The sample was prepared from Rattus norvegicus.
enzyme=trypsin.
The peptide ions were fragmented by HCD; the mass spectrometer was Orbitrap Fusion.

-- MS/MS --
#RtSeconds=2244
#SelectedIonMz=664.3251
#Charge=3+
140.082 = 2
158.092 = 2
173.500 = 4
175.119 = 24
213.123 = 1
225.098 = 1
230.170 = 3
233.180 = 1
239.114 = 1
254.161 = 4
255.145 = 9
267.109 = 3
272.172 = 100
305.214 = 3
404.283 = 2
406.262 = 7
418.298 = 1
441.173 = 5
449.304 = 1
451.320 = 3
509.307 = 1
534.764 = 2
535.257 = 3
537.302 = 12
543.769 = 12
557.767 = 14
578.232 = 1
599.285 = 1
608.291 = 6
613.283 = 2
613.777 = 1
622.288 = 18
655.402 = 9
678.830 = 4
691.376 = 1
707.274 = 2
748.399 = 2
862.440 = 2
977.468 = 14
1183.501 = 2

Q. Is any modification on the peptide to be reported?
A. Yes. The peptide carries the following: a TMTpro tag on the N-terminus.

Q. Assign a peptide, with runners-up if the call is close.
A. [TMTpro]-TMPGGNDHEIFTDPR
Assignment confidence: 99%

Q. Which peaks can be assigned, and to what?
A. 175.119 [y1] | 272.172 [y2] | 406.262 [b1] | 537.302 [b2] | 691.376 [b4] | 748.399 [b5] | 862.440 [b6] | 977.468 [b7] | 557.767 [b8++] | 622.288 [b9++] | 678.830 [b10++] | 158.092 [y1-NH3] | 254.161 [y2-H2O] | 255.145 [y2-NH3] | 613.283 [b9-H2O++] | 613.777 [b9-NH3++] | 509.307 [a2] | 239.114 [int(HE-CO)] | 267.109 [int(HE)] | 441.173 [int(PGGND)] | 578.232 [int(PGGNDH)] | 305.214 [cleaved tag]

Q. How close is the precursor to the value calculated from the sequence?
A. theoretical_mz=664.3252; error=-0.2 ppm.

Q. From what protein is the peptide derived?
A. Phosphomannomutase (Pmm2, B5DF46), residues 207 to 221.